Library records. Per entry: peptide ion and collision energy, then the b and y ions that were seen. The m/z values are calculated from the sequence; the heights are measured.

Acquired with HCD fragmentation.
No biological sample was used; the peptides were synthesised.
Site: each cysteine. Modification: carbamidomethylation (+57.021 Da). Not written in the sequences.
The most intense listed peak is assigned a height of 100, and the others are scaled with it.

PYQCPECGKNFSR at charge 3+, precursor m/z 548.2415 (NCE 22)
175.119 5 y1
261.123 33 b2
389.182 16 b3
434.708 13 y7++
523.262 9 y4
547.756 48 y9++
627.771 54 y10++
691.801 100 y11++
708.379 7 y6
773.332 61 y12++
1094.505 7 y9

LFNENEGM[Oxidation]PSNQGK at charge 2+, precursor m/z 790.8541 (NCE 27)
147.113 2 y1
204.134 13 y2
261.160 15 b2
332.193 7 y3
375.203 11 b3
446.236 10 y4
504.245 8 b4
533.268 3 y5
539.235 2 y10++
603.756 1 y11++
618.288 3 b5
630.321 100 y6
660.778 12 y12++
734.312 5 y13++
747.331 7 b6
777.356 7 y7
804.352 2 b7
834.377 33 y8
951.388 7 b8
963.420 14 y9
1077.463 22 y10
1135.472 1 b10
1206.505 10 y11
1320.548 15 y12
1377.574 2 b12

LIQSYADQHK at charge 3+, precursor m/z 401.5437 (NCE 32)
147.113 40 y1
206.619 4 y3++
227.175 22 b2
264.132 6 y4++
284.172 72 y2
299.651 14 y5++
355.234 8 b3
381.182 14 y6++
412.230 34 y3
424.698 12 y7++
442.266 4 b4
488.728 4 y8++
527.257 68 y4
598.294 100 y5
761.358 38 y6
848.390 56 y7

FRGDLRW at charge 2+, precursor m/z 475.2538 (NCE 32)
205.097 12 y1
304.177 4 b2
361.198 3 y2
373.209 15 b6++
401.720 3 y6++
474.282 64 y3
476.225 100 b4
589.309 13 y4
646.331 21 y5

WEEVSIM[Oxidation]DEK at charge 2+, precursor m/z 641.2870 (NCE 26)
147.113 4 y1
276.155 9 y2
316.129 57 b2
391.182 7 y3
445.172 29 b3
538.218 16 y4
544.240 9 b4
631.272 2 b5
651.302 13 y5
738.334 74 y6
837.402 40 y7
966.445 100 y8
1006.419 2 b8
1095.487 29 y9